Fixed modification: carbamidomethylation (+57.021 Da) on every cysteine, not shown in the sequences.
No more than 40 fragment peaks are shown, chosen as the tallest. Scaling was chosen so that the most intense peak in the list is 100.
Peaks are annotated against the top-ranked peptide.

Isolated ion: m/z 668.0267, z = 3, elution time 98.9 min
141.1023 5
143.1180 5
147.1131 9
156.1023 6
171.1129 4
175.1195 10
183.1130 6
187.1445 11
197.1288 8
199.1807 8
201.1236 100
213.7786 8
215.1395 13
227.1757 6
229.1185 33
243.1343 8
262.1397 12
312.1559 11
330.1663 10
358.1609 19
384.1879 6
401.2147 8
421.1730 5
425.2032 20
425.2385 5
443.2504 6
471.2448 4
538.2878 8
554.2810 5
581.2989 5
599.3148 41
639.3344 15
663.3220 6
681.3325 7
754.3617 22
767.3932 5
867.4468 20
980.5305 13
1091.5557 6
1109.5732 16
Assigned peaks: y1 = 147.11, y4-NH3++ = 201.12, int GEYA = 421.17, b7-H2O = 663.32, b7 = 681.33, y7 = 767.39
Likeliest peptide: HQGIGSTIQSLIGEYAISK 60%
Neutral mass: 2001.058 Da

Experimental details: Species: Staphylococcus aureus. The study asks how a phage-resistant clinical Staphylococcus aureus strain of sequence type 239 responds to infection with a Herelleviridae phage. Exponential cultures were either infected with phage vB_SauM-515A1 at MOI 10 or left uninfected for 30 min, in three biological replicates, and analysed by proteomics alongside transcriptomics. The sample: strain: SA191REV (sequence type 239); material: cells; medium: LB. Digestion protease: trypsin. Data were collected on Q Exactive HF.